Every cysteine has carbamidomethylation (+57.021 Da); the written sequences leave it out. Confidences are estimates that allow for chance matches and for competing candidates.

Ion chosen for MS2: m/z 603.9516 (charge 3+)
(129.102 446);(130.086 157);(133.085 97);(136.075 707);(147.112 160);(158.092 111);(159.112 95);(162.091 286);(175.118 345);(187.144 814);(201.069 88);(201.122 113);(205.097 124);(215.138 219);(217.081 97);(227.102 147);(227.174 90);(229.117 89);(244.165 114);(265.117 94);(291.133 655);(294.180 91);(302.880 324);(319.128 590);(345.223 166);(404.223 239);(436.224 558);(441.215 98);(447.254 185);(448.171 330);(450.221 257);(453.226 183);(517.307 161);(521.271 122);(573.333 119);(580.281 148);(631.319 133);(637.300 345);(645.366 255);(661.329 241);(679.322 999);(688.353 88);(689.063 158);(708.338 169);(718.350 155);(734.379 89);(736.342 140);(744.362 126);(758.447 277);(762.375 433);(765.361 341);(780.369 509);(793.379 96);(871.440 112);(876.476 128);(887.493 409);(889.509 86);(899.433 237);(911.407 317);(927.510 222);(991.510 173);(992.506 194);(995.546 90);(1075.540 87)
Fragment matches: 158.092 = y(1)-NH3; 175.118 = y(1); 441.215 = b(7)-H2O²⁺; 450.221 = b(7)²⁺; 453.226 = y(3); 661.329 = b(5); 679.322 = y(5); 734.379 = a(6); 744.362 = b(6)-H2O; 762.375 = b(6); 765.361 = y(12)-H2O²⁺; 780.369 = y(6); 871.440 = a(7); 899.433 = b(7); 911.407 = y(7)
Suggested sequence: FDRLETHMTPEMFR
Conf.: almost certain, 99%
Elemental formula: C79H120N22O23S2 | Calculated mass: 1808.8338 Da | Precursor mass error: -0.5 ppm | Backbone bonds with an ion: 7 of 13 | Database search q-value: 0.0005 | Protein match: ATP-dependent RNA helicase A (Dhx9, O70133) | Residues: 784-797 | Protein's organism: Mus musculus | Observed mass: 1808.833 Da | Residues whose order the peaks leave open: F1-E5, P10-E11, M12-F13

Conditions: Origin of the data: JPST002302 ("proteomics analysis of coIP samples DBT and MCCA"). Sample from Mus musculus. Heart lysates in RIPA buffer immunoprecipitated with anti-DBT, anti-MCCA or IgG on protein G beads; tryptic peptides analysed label-free by nanoLC C18 on Q Exactive HF, positive ESI, data-dependent acquisition. Peptides were produced with trypsin as the protease. Fragmentation was carried out by HCD.